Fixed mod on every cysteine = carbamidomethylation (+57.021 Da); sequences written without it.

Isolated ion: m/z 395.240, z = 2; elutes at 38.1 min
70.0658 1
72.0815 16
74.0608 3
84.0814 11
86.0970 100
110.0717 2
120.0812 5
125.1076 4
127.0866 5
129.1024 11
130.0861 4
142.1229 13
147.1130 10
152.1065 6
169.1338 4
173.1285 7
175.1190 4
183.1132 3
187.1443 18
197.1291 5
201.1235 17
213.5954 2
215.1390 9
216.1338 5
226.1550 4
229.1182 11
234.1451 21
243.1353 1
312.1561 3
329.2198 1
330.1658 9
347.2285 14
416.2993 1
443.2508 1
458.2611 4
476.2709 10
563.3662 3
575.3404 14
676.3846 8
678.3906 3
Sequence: LTVELSK
Probability correct: 99%
Modified residues: none
Chemical formula: C35H64N8O12
Matched intensity: 85%
Bonds covered: 6 of 6
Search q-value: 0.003
Residues the ladder does not order: none
Fragment matches: 72.0815 [imm(V)], 74.0608 [imm(T)], 84.0814 [imm(K-NH3)], 86.0970 [imm(L/I)], 129.1024 [y1-H2O], 130.0861 [y1-NH3], 147.1130 [y1], 173.1285 [internal-TV-CO], 183.1132 [internal-TV-H2O], 187.1443 [a2], 197.1291 [b2-H2O], 201.1235 [internal-TV], 215.1390 [b2], 216.1338 [y2-H2O], 229.1182 [internal-VE], 234.1451 [y2], 243.1353 [internal-EL], 312.1561 [internal-TVE-H2O], 329.2198 [y3-H2O], 330.1658 [internal-TVE], 347.2285 [y3], 443.2508 [b4], 458.2611 [y4-H2O], 476.2709 [y4], 575.3404 [y5], 676.3846 [y6]

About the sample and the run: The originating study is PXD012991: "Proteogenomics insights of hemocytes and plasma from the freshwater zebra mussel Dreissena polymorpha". The sample is from Dreissena polymorpha. The protein sample was treated with trypsin for digestion. Spectra from Q Exactive.